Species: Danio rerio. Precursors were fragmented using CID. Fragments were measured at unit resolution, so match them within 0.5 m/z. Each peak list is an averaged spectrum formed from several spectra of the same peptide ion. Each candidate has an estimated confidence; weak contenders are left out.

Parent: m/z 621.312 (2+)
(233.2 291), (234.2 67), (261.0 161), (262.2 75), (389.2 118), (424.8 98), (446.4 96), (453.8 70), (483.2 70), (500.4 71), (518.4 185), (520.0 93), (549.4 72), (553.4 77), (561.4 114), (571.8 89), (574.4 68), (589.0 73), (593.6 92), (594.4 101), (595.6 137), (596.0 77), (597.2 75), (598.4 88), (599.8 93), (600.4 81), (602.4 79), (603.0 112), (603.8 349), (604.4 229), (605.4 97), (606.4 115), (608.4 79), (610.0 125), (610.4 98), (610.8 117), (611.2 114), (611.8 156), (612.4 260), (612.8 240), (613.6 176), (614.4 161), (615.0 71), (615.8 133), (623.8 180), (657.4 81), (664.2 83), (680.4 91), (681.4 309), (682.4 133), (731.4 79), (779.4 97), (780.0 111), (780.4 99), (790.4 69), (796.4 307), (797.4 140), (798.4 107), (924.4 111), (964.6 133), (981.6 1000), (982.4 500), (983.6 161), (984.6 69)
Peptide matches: {"FLGQDYETLR": "99%"}
Intensity explained: 43%
Bond coverage: 6 of 9
Peak assignments:
(233.2 291) = a2+, (234.2 67) = ?, (261.0 161) = b2+, (262.2 75) = ?, (389.2 118) = y3+, (424.8 98) = ?, (446.4 96) = b4+, (453.8 70) = y7-H2O++, (483.2 70) = ?, (500.4 71) = y4-H2O+, (518.4 185) = y4+, (520.0 93) = ?, (549.4 72) = ?, (553.4 77) = ?, (561.4 114) = b5+, (571.8 89) = ?, (574.4 68) = ?, (589.0 73) = ?, (593.6 92) = ?, (594.4 101) = ?, (595.6 137) = ?, (596.0 77) = ?, (597.2 75) = ?, (598.4 88) = ?, (599.8 93) = ?, (600.4 81) = ?, (602.4 79) = ?, (603.0 112) = ?, (603.8 349) = ?, (604.4 229) = ?, (605.4 97) = ?, (606.4 115) = ?, (608.4 79) = ?, (610.0 125) = ?, (610.4 98) = ?, (610.8 117) = ?, (611.2 114) = ?, (611.8 156) = ?, (612.4 260) = precursor-H2O++, (612.8 240) = ?, (613.6 176) = ?, (614.4 161) = ?, (615.0 71) = ?, (615.8 133) = ?, (623.8 180) = ?, (657.4 81) = ?, (664.2 83) = ?, (680.4 91) = ?, (681.4 309) = y5+, (682.4 133) = y5+ iso1, (731.4 79) = ?, (779.4 97) = y6-NH3+, (780.0 111) = ?, (780.4 99) = ?, (790.4 69) = ?, (796.4 307) = y6+, (797.4 140) = y6+ iso1, (798.4 107) = ?, (924.4 111) = y7+, (964.6 133) = ?, (981.6 1000) = y8+, (982.4 500) = y8+ iso1, (983.6 161) = ?, (984.6 69) = ?